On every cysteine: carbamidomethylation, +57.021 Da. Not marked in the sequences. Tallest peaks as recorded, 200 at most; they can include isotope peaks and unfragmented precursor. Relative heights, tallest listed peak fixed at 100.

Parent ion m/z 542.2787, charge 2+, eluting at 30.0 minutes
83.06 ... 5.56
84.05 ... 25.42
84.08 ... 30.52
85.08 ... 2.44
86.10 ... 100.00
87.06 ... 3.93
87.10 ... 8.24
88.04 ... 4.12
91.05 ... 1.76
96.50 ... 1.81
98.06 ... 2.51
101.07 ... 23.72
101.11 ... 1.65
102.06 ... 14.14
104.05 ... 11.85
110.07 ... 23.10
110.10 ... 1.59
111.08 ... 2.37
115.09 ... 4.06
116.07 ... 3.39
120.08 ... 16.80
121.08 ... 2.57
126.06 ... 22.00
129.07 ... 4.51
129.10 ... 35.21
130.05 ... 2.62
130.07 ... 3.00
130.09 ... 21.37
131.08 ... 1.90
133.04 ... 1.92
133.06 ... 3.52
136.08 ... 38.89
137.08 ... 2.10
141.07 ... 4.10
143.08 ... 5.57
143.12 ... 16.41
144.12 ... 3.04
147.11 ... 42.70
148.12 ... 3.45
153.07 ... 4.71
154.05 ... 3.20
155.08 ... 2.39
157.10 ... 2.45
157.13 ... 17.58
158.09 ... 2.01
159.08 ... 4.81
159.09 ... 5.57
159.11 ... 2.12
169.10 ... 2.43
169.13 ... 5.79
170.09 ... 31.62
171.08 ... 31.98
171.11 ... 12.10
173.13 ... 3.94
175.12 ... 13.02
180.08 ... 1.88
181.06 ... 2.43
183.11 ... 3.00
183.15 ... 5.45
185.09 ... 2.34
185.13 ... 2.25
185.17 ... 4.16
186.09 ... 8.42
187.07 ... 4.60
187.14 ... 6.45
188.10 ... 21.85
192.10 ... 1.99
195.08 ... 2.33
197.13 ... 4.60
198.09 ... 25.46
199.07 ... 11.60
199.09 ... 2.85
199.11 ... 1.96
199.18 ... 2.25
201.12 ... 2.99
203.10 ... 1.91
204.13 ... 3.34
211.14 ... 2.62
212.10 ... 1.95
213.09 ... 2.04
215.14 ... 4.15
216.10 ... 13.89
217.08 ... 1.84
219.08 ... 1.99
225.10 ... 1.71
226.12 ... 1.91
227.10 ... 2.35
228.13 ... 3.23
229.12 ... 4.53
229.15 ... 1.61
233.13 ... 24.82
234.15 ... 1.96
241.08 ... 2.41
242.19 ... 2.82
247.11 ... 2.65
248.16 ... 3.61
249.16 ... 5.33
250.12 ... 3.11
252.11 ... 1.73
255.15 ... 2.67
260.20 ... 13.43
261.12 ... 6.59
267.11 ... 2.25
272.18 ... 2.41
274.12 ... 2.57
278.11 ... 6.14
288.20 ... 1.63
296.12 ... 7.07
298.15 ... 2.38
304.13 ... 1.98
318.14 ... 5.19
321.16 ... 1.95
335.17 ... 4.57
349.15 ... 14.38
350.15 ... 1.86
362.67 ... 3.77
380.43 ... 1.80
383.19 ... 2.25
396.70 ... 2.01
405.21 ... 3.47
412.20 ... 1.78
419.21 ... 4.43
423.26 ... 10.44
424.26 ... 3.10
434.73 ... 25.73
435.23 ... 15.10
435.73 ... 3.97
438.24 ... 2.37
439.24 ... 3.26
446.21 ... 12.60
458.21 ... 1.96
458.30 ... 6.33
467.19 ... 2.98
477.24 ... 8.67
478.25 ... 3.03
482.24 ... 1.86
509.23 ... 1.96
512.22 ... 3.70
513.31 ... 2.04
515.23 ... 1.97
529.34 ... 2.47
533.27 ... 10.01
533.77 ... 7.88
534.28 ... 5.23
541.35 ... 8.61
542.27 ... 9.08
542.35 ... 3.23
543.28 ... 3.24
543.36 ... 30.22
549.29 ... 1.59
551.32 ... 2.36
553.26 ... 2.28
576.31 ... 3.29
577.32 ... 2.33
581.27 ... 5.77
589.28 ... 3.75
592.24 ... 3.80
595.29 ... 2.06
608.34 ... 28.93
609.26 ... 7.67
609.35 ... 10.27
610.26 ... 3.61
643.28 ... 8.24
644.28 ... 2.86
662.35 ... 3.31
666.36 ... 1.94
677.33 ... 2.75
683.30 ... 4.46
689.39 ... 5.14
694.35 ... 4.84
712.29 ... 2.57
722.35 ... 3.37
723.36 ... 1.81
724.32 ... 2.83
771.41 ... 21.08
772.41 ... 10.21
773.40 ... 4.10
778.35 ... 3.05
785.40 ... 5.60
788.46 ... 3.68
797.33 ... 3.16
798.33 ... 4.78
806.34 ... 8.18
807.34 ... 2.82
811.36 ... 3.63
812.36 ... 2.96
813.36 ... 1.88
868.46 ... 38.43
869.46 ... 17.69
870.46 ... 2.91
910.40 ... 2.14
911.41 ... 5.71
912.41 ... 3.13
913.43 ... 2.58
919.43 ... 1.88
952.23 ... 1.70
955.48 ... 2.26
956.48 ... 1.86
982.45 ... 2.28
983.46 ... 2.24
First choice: QSPYGQYLK
Match probability: 99%
Precursor error: +2.9 ppm
Matched intensity: 54%
Cleavages seen: 8 of 8
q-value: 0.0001
Measured neutral mass: 1082.543 Da
Stretches of unproven order: none
Fragment annotation: 86.10 immonium L/I; 147.11 y1; 136.08 immonium Y; 868.46 y7; 129.10 y1-H2O; 84.08 immonium K-NH3; 608.34 y5; 434.73 y7^2+; 198.09 b2-H2O; 84.05 immonium Q-NH3; 233.13 internal PY-CO; 101.07 a1; 188.10 a2; 130.09 y1-NH3; 771.41 y6; 869.46 y7 isotope; 435.23 y7^2+ isotope; 349.15 internal YGQ; 216.10 b2; 260.20 y2; 446.21 internal PYGQ; 199.07 b2-NH3; 423.26 y3; 609.35 y5 isotope; 772.41 y6 isotope; 533.27 precursor-H2O^2+; 186.09 internal GQ; 87.10 immonium L/I isotope; 643.28 b6-H2O; 806.34 b7-H2O; 533.77 precursor-H2O^2+ isotope; 296.12 b3-NH3; 261.12 internal PY; 534.28 precursor-H2O^2+ 2nd isotope; 318.14 internal PYG; 435.73 y7^2+ 2nd isotope; 512.22 internal YGQY; 405.21 internal QYL; 148.12 y1 isotope; 722.35 internal PYGQYL; 424.26 y3 isotope; 870.46 y7 2nd isotope; 199.09 b2-H2O isotope; 807.34 b7-H2O isotope; 242.19 y2-H2O; 157.10 internal SP-CO; 85.08 immonium K-NH3 isotope; 551.32 y4; 185.09 internal SP; 955.48 y8; 137.08 immonium Y isotope; 158.09 internal GQ-CO; 515.23 b5-H2O; 458.21 b4-H2O; 919.43 b8-H2O; 350.15 internal YGQ isotope; 956.48 y8 isotope; 723.36 internal PYGQYL isotope; 101.11 immonium K
Looks chimeric with: KDDVHEIVLVGGSTR, charge 3, m/z 542.29; its peaks: 175.12 y1; 477.24 y5; 576.31 y6; 595.29 b5; 724.32 b6; 788.46 y8

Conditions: Protease for the digest: trypsin. Note that fragmentation was by HCD.